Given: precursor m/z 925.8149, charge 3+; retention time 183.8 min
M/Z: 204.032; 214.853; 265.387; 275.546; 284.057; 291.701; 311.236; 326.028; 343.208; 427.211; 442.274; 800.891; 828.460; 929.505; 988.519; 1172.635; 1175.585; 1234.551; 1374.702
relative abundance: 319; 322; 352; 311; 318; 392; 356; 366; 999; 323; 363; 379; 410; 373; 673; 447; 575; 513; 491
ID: REQLLGQYLASDIIDMTTGEVVPAR
Confidence in the match: fairly confident
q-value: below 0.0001
Source protein: DNA-directed RNA polymerase subunit beta (rpoB, Q8KG15)
Protein positions: 239-263
Measured neutral mass: 2774.423 Da
Stretches of unproven order: R1-Y8, L9-A10, S11-D12, D15-M16, T18-V21, P23-R25
Interpreted peaks:
y3	343.21
b8	988.52
y11	1175.59
b12	1374.70
b10	1172.64
y8	828.46
y9	929.51
y4	442.27

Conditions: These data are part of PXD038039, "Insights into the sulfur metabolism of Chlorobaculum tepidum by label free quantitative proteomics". Sample: Chlorobaculum tepidum TLS. Recorded for this sample: material: whole cell lysate; time: 40 hours post incubation. Proteolysis: trypsin. Peptides were fragmented with HCD.